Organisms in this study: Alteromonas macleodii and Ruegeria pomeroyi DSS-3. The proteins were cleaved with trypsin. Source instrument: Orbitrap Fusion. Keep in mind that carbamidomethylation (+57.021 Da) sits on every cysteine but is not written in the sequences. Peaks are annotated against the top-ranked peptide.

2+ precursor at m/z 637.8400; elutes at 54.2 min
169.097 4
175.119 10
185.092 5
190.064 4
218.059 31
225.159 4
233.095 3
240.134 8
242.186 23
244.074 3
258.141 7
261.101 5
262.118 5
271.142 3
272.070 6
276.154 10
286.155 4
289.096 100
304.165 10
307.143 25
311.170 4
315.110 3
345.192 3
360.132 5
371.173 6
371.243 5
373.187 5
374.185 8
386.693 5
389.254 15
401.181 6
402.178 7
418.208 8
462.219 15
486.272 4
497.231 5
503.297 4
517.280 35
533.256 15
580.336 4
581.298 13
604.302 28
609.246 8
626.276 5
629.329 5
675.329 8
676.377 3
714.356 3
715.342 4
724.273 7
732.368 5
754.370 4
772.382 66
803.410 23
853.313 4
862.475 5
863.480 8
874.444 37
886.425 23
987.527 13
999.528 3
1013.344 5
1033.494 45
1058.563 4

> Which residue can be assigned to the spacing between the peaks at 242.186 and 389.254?
It works out to 147.068, which fits phenylalanine (F) (residue mass 147.068).

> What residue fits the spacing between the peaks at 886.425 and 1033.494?
Measured gap 147.069 versus residue mass 147.068: a match to phenylalanine (F).

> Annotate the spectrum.
b2-NH3 225.159; internal PAA 240.134; b2 242.186; internal AAAG 271.142; y2 276.154; internal PAAA 311.170; b3-H2O 371.243; y8^2 386.693; b3 389.254; y4 462.219; b4-NH3 486.272; internal PAAAGE 497.231; b4 503.297; y5 533.256; y11^2 581.298; precursor-NH3^2 629.329; y7 675.329; y8-H2O 754.370; y8 772.382; y9 886.425; b10 999.528; y10 1033.494

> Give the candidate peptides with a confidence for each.
LKFNPAAAGEEK
Match confidence: high
Looks chimeric with: CGAIAAQSPICK (2+, m/z 638.31): b2 218.059; b3 289.096; y2 307.143; b4 402.178; y4 517.280; y6 732.368; y7 803.410; y8 874.444; y9 987.527; y10 1058.563